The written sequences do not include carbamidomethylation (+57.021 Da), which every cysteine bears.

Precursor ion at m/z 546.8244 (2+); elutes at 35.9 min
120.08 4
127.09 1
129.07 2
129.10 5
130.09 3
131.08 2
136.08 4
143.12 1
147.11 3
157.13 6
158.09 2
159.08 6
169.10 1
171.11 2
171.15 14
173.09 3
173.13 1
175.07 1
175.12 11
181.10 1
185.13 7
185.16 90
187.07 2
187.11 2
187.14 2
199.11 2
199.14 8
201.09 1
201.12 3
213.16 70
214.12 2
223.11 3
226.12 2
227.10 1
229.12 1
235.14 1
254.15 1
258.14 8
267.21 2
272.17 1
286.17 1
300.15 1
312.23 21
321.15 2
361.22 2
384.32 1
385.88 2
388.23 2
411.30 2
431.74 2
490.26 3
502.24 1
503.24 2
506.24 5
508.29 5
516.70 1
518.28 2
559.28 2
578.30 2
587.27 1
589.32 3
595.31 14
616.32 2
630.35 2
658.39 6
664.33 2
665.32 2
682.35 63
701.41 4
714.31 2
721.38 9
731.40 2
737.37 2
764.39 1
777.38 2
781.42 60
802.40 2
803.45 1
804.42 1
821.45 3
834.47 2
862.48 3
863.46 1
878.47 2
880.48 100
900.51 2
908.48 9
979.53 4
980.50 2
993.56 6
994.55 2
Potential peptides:
* VIVVSSGLYR (confidence 0.99)
Modifications: none
Formula: C50H85N13O14
Explained intensity: 76%
Bond coverage: 7 of 9
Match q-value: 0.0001
From protein: Retinol dehydrogenase 12-like (dhs-1, P91013)
Position in protein: 145-154
Organism: Caenorhabditis elegans
Neutral mass: 1091.634 Da
Fragment matches: imm(Y) 136.08, GL-CO internal 143.12, y1-NH3 158.09, VS-H2O internal 169.10, GL internal 171.11, VV-CO internal 171.15, SS internal 175.07, y1 175.12, a2 185.16, VS internal 187.11, VV internal 199.14, b2 213.16, SGL internal 258.14, VVS internal 286.17, b3 312.23, y2-NH3 321.15, b4 411.30, y8-H2O^2 431.74, y4 508.29, y5 595.31, y6-H2O 664.33, y6-NH3 665.32, y6 682.35, y7-NH3 764.39, y7 781.42, y8-H2O 862.48, y8-NH3 863.46, y8 880.48, b9-H2O 900.51, y9 993.56

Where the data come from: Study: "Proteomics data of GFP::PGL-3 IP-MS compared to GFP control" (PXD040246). Sample species: Caenorhabditis elegans. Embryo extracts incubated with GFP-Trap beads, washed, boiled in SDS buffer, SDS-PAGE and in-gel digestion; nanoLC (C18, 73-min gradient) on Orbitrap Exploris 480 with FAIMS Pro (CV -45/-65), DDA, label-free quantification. Recorded for this sample: material: embryos; treatment: heat stress (26 °C); extract: GFP-Trap immunoprecipitation. Proteins were cut into peptides with trypsin. Fragmentation: HCD; instrument: Orbitrap Exploris 480.